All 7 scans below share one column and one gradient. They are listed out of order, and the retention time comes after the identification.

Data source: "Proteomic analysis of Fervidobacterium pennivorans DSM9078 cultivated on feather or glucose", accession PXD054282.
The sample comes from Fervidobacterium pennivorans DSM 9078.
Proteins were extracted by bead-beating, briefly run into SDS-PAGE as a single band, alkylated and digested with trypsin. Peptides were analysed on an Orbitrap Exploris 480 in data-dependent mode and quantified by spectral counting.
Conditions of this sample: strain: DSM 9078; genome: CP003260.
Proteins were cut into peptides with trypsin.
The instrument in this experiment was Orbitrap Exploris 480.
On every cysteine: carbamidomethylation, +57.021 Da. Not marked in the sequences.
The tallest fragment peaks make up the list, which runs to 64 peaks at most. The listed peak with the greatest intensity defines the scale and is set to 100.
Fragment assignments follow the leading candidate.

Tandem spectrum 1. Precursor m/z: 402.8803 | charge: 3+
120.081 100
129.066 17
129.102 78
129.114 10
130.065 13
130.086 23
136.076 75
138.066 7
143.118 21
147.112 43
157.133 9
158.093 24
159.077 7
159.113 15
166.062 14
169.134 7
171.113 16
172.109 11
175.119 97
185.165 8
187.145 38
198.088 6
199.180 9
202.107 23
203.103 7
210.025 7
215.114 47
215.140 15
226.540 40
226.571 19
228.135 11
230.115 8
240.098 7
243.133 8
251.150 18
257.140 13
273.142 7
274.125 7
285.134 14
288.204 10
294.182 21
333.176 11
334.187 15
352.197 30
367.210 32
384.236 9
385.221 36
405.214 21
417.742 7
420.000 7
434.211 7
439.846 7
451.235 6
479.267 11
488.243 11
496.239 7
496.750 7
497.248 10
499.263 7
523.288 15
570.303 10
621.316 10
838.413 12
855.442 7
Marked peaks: 120.081: immonium F, 129.102: y1-H2O, 147.112: y1, 187.145: a2, 352.197: b3, 130.086: y1-NH3, 405.214: y3-NH3, 294.182: y2, 215.140: b2, 523.288: y4, 334.187: b3-H2O, 838.413: y7-NH3, 488.243: y8-NH3^2, 570.303: b5, 499.263: b4, 496.750: y8^2, 855.442: y7
Peptide: TIHFANTQFK [0.99]
tR = 37.6 min

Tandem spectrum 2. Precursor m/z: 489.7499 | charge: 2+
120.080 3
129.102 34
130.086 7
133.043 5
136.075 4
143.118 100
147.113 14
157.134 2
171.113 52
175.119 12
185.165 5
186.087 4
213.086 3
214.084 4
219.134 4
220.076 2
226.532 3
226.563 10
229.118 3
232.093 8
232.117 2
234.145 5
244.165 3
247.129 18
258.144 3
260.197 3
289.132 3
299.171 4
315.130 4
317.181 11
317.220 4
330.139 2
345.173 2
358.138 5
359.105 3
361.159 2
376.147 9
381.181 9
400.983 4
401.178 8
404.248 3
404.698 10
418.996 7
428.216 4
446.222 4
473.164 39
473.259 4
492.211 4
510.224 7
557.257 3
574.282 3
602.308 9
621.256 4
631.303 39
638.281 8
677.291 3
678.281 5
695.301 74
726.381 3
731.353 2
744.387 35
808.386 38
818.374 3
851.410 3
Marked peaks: 143.118: a2, 695.301: y6, 171.113: b2, 631.303: y6-CH4SO, 808.386: y7, 744.387: y7-CH4SO, 129.102: y1-H2O, 147.113: y1, 317.181: y3-CH4SO, 404.698: y7^2, 381.181: y3, 638.281: y5, 510.224: y4, 130.086: y1-NH3, 234.145: y2, 678.281: y6-NH3, 621.256: y5-NH3, 446.222: y4-CH4SO, 186.087: int. GQ, 428.216: int. IGQE, 492.211: y4-H2O, 315.130: int. GQE, 299.171: int. IGQ, 677.291: y6-H2O, 574.282: y5-CH4SO
Peptide: AVIGQEM(+15.99)SK [0.99]
tR = 16.4 min

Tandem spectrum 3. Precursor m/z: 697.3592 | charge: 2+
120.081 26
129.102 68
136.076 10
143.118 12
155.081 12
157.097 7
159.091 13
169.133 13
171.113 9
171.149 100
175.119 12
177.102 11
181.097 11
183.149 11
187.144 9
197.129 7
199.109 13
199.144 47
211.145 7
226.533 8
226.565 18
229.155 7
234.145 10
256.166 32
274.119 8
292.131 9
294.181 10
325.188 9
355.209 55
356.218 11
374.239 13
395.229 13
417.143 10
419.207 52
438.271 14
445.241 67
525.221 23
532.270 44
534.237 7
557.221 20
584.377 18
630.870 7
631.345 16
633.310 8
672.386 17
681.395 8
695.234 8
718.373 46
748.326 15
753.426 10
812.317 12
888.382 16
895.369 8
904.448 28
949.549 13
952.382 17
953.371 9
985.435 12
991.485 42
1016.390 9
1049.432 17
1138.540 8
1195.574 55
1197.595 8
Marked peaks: 171.149: a2, 129.102: y1-H2O, 445.241: y4, 1195.574: y11, 199.144: b2, 718.373: y7, 532.270: y5, 991.485: y9, 256.166: b3, 904.448: y8, 120.081: immonium F, 631.345: y6, 159.091: immonium W, 234.145: y2, 292.131: int. GFS, 274.119: int. SW, 157.097: int. VG
Peptide: VVGFSWSVSPNSK [0.99]
tR = 69.5 min

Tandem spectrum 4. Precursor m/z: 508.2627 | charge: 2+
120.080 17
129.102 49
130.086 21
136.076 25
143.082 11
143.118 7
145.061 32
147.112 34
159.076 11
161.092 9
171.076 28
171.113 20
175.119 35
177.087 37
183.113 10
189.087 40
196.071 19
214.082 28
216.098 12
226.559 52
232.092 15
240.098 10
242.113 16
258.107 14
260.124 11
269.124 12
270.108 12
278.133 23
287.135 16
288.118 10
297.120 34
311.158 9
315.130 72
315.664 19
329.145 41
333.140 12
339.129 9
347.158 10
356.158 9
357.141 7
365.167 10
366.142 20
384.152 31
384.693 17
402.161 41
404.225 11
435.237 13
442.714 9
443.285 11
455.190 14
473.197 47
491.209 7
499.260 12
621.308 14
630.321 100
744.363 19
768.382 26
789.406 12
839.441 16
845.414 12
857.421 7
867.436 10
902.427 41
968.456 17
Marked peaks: 630.321: y5, 902.427: y8, 175.119: y1, 171.113: b2, 744.363: y6, 315.664: y5^2, 499.260: precursor-H2O^2, 845.414: y7, 404.225: y3, 442.714: y8-H2O^2, 143.118: a2
Peptide: IGTNPETQR [0.99]
tR = 15.9 min

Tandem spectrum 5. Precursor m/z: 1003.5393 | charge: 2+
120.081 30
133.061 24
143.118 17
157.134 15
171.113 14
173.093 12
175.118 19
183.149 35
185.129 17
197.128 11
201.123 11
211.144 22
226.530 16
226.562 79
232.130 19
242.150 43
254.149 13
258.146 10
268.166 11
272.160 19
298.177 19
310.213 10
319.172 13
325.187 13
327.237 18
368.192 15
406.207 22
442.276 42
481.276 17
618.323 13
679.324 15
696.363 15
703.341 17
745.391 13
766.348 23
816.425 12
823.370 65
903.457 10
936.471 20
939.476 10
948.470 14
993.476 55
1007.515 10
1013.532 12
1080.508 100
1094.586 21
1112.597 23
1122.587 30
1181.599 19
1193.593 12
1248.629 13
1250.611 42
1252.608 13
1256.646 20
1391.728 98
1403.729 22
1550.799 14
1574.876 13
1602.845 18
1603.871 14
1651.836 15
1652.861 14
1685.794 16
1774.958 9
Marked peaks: 242.150: b3, 120.081: immonium F, 1122.587: b10, 133.061: y1, 1403.729: y13, 1256.646: y12, 272.160: int. GLT, 232.130: y2, 1602.845: b15, 481.276: int. PGNVL, 185.129: b2, 157.134: a2, 1651.836: y15, 368.192: int. PGNV, 1550.799: y14, 948.470: b9-H2O, 1574.876: a15, 254.149: int. GLT-H2O, 745.391: b14^2, 1774.958: b17
Peptide: ALGLTFFSERPGNVLTAVN [0.99]
tR = 96.7 min

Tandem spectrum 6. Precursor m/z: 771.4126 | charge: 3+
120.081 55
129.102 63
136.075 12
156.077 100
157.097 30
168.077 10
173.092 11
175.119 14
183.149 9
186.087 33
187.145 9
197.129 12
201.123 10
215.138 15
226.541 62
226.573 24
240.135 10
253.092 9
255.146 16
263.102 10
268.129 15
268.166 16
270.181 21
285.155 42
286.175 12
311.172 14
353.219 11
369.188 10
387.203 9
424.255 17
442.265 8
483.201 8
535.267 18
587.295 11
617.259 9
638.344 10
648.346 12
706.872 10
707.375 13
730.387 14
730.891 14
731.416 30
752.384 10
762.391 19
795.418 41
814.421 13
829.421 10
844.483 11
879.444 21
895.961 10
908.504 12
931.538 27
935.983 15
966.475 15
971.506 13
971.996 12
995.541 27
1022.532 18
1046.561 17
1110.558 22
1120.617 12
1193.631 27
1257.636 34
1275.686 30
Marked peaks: 156.077: y1, 129.102: a2, 120.081: immonium F, 285.155: int. ANV, 157.097: b2, 1275.686: y11, 270.181: b3, 879.444: y15^2, 424.255: b5-H2O, 255.146: y2, 268.166: int. LTA-H2O, 966.475: y8, 935.983: y16^2, 707.375: y12^2+i, 971.506: y17^2, 286.175: int. LTA, 353.219: b4-H2O, 587.295: y5, 706.872: y12^2, 638.344: y11^2, 829.421: y7, 369.188: y3, 442.265: b5, 483.201: int. MVDH
Peptide: GVLTAIMVDHPVIHLEFANVH [0.99]
tR = 89.6 min

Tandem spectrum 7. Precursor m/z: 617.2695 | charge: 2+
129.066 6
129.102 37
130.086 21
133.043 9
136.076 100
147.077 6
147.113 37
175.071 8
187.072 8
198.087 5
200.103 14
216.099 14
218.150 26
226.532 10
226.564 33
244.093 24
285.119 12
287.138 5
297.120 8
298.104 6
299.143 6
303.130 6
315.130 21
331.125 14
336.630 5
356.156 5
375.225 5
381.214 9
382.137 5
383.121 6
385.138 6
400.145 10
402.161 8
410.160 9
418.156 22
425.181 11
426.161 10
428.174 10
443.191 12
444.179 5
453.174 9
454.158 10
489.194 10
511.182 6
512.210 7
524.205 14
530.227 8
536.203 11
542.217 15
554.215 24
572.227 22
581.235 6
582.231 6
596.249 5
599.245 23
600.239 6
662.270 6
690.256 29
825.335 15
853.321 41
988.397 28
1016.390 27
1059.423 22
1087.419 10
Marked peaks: 136.076: immonium Y, 853.321: b7, 147.113: y1, 129.102: y1-H2O, 690.256: b6, 1016.390: b8, 218.150: y2, 1059.423: y9-H2O, 418.156: b7-H2O^2, 130.086: y1-NH3, 443.191: b4, 425.181: b4-H2O, 1087.419: b9, 381.214: y3, 133.043: immonium C(cam), 530.227: b5, 512.210: b5-H2O, 336.630: b6-H2O^2
Peptide: RDNGSCYYAK [0.99]
tR = 14.6 min